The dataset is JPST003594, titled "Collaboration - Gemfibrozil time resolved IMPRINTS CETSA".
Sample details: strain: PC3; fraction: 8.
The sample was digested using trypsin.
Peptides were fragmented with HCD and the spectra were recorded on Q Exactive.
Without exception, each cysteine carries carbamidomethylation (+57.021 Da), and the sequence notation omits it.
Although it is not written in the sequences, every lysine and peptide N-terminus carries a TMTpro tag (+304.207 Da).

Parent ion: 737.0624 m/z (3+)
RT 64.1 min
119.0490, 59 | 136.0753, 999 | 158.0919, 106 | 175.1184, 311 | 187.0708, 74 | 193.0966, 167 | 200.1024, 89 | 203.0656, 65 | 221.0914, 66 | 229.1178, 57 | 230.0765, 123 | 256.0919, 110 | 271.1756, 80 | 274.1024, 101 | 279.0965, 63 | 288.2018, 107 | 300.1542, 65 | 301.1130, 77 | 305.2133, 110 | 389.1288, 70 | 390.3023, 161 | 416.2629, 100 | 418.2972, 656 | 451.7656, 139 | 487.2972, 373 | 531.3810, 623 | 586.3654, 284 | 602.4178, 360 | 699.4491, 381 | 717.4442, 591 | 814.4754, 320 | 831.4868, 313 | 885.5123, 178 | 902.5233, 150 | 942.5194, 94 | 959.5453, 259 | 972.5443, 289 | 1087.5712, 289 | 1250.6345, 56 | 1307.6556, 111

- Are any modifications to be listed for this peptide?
  Modifications to report: none.

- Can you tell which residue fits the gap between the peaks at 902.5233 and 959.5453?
  Delta = 57.0220; match: glycine (G) (residue mass 57.0215).

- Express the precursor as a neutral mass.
  2208.165 Da, where the mass equals 3 times (m/z − 1.00728).

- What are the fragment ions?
    175.1184 y1 +R
  288.2018 y2 +L
  416.2629 y3 +Q
  487.2972 y4 +A
  586.3654 y5 +V
  699.4491 y6 +L
  814.4754 y7 +D
  885.5123 y8 +A
  972.5443 y9 +S
  1087.5712 y10 +D
  1250.6345 y11 +Y
  1307.6556 y12 +G
  418.2972 b1 +I
  531.3810 b2 +I
  602.4178 b3 +A
  717.4442 b4 +D
  831.4868 b5 +N
  902.5233 b6 +A
  959.5453 b7 +G
  158.0919 y1-17
  271.1756 y2-17
  942.5194 b7-17
  390.3023 a1
  187.0708 internal-AD
  193.0966 internal-GY-28
  200.1024 internal-AQ
  203.0656 internal-DS
  221.0914 internal-GY
  229.1178 internal-DL
  230.0765 internal-DN
  256.0919 internal-DSA-18
  274.1024 internal-DSA
  279.0965 internal-YD
  300.1542 internal-IAD
  301.1130 internal-ADN
  389.1288 internal-DSAD
  136.0753 imm. Y
  305.2133 cleaved tag

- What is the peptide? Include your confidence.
  1) IIADNAGYDSADLVAQLR [99%]